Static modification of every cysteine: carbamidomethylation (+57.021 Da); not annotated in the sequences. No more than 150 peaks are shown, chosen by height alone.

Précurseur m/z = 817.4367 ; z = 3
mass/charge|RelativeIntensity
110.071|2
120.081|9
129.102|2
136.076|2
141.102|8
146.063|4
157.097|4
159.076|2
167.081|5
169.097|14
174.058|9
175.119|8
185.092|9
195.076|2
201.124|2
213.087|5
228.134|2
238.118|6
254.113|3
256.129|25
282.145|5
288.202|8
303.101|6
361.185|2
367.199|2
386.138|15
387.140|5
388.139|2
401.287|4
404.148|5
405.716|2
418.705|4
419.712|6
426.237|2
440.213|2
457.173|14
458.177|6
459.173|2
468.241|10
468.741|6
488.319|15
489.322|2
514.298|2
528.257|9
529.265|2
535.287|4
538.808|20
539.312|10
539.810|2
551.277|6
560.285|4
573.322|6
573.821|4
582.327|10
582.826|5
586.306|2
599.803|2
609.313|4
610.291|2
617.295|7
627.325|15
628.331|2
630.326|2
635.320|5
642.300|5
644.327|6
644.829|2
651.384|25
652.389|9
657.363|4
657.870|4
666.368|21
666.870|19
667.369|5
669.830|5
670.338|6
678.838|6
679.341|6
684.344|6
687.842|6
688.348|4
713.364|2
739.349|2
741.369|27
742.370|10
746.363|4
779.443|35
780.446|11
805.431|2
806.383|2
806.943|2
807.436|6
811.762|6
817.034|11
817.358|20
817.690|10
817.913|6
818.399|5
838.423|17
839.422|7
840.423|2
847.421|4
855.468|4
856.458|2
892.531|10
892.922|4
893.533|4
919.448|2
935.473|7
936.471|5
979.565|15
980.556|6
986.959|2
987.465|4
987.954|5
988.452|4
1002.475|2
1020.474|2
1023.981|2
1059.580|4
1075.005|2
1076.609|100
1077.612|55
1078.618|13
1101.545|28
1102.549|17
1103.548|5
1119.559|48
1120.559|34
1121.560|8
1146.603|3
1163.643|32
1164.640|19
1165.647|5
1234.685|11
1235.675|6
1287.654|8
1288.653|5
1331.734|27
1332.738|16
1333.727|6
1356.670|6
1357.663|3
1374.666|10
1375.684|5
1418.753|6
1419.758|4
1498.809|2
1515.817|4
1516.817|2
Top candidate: VSFGHVGGPPPSPASPSIQYSILR
How sure: 90%
Elemental formula: C112H172N30O32
Precursor error: +5.3 ppm
Explained intensity: 79%
Species: Homo sapiens
Measured neutral mass: 2449.288 Da
Stretches of unproven order: V1-H5
Identified fragments: 110.071 imm(H) | 120.081 imm(F) | 129.102 internal-VG-CO | 136.076 imm(Y) | 157.097 internal-VG | 159.076 internal-AS | 167.081 internal-PS-H2O | 169.097 b2-H2O | 175.119 y1 | 185.092 internal-PS | 201.124 internal-SI | 238.118 internal-SPA-H2O | 256.129 internal-SPA | 282.145 internal-PPS | 288.202 y2 | 401.287 y3 | 419.712 b9^2 | 426.237 internal-PSIQ | 440.213 internal-PSPAS | 468.241 b10^2 | 468.741 b10^2 13C | 488.319 y4 | 489.322 y4 13C | 528.257 b5 | 529.265 b5 13C | 538.808 y9^2 | 539.312 y9^2 13C | 539.810 y9^2 13C2 | 551.277 b12-H2O^2 | 560.285 b12^2 | 573.322 y10-H2O^2 | 573.821 y10-H2O^2 13C | 582.327 y10^2 | 582.826 y10^2 13C | 599.803 b13-H2O^2 | 609.313 b6-H2O | 627.325 b6 | 628.331 b6 13C | 635.320 b14-H2O^2 | 644.327 b14^2 | 644.829 b14^2 13C | 651.384 y5 | 652.389 y5 13C | 657.363 y12-H2O^2 | 657.870 y12-H2O^2 13C | 666.368 y12^2 | 666.870 y12^2 13C | 667.369 y12^2 13C2 | 678.838 b15-H2O^2 | 679.341 b15-H2O^2 13C | 684.344 b7 | 687.842 b15^2 | 688.348 b15^2 13C | 741.369 b8 | 742.370 b8 13C | 779.443 y6 | 780.446 y6 13C | 806.943 y15^2 | 811.762 parent-NH3^3 | 838.423 b9 | 839.422 b9 13C | 840.423 b9 13C2 | 855.468 y16^2 | 892.531 y7 | 893.533 y7 13C | 935.473 b10 | 936.471 b10 13C | 979.565 y8 | 1059.580 y9-NH3 | 1076.609 y9 | 1077.612 y9 13C | 1078.618 y9 13C2 | 1101.545 b12-H2O | 1102.549 b12-H2O 13C | 1103.548 b12-H2O 13C2 | 1119.559 b12 | 1120.559 b12 13C | 1121.560 b12 13C2 | 1146.603 y10-NH3 | 1163.643 y10 | 1164.640 y10 13C | 1165.647 y10 13C2 | 1234.685 y11 | 1287.654 b14 | 1288.653 b14 13C | 1331.734 y12 | 1332.738 y12 13C | 1356.670 b15-H2O | 1357.663 b15-H2O 13C | 1374.666 b15 | 1418.753 y13 | 1419.758 y13 13C | 1498.809 y14-NH3 | 1515.817 y14 | 1516.817 y14 13C

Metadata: Organism(s): Homo sapiens. Method used for fragmentation: HCD.